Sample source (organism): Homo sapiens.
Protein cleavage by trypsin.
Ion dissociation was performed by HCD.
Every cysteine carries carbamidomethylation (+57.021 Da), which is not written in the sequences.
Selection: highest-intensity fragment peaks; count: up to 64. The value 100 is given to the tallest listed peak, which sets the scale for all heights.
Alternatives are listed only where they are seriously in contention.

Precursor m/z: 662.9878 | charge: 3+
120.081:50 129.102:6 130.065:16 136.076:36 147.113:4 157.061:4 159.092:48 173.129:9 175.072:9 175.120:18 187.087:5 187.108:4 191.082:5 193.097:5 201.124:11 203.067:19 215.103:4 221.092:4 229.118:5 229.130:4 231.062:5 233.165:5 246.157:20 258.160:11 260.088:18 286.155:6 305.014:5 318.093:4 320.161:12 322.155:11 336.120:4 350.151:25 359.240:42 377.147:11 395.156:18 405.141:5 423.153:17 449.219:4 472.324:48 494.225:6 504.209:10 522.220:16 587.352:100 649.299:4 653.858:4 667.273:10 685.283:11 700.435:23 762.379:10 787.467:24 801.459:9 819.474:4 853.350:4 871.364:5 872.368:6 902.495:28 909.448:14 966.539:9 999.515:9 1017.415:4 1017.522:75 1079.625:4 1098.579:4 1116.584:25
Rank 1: SDGYVYWVDDSLDIIAR
Estimated probability: 99%
Modifications: none; Precursor neutral mass: 1985.942 Da; Order not fixed by the main ion series: S1-D2
Matched peaks: 136.08 [Y immonium], 159.09 [W immonium], 173.13 [SL-CO internal], 175.07 [a2], 175.12 [y1], 187.11 [VD-CO internal], 193.10 [GY-CO internal], 201.12 [SL internal], 203.07 [b2], 215.10 [VD internal], 221.09 [GY internal], 229.12 [LD internal], 229.13 [y2-NH3], 231.06 [DD internal], 246.16 [y2], 258.16 [WV-CO internal], 260.09 [b3], 286.16 [WV internal], 318.09 [DDS internal], 320.16 [GYV internal], 322.16 [YW-CO internal], 336.12 [DGY internal], 350.15 [YW internal], 359.24 [y3], 395.16 [a4], 405.14 [b4-H2O], 423.15 [b4], 449.22 [VYW internal], 472.32 [y4], 494.23 [a5], 504.21 [b5-H2O], 522.22 [b5], 587.35 [y5], 667.27 [b6-H2O], 685.28 [b6], 700.44 [y6], 787.47 [y7], 853.35 [b7-H2O], 871.36 [b7], 902.50 [y8], 999.52 [y9-H2O], 1017.52 [y9], 1098.58 [y10-H2O], 1116.58 [y10]